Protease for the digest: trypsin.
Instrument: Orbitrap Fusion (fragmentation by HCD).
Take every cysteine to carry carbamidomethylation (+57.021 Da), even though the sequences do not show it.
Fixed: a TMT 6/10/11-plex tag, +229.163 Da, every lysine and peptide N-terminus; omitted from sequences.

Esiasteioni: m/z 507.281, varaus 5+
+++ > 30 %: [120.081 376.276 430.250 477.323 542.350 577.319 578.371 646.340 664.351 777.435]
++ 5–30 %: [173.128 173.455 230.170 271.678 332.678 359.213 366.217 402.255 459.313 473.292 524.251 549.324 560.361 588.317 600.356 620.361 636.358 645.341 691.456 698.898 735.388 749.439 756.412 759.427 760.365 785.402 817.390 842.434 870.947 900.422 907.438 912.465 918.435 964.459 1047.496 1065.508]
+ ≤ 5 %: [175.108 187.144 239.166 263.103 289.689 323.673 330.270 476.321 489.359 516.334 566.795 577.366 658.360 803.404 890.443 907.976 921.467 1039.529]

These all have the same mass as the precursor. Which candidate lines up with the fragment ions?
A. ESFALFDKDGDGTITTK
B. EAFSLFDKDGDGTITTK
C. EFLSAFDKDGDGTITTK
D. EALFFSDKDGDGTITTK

B

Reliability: high
Peak assignments:
120.081,F immonium
230.170,intact tag
239.166,y2 2+
263.103,int(FD)
289.689,y3 2+
359.213,b1
376.276,y1
402.255,a2
430.250,b2
459.313,y2-H2O
473.292,int(DK)
477.323,y2
549.324,a3
560.361,y3-H2O
577.319,b3
578.371,y3
588.317,int(DKD)
620.361,int(FDK)
636.358,a4
645.341,int(DKDG)
646.340,b4-H2O
664.351,b4
691.456,y4
698.898,b8 2+
735.388,int(FDKD)
749.439,a5
756.412,b9 2+
759.427,b5-H2O
777.435,b5
842.434,b11 2+
870.947,b12 2+
912.465,b13-H2O 2+
921.467,b13 2+
1039.529,b7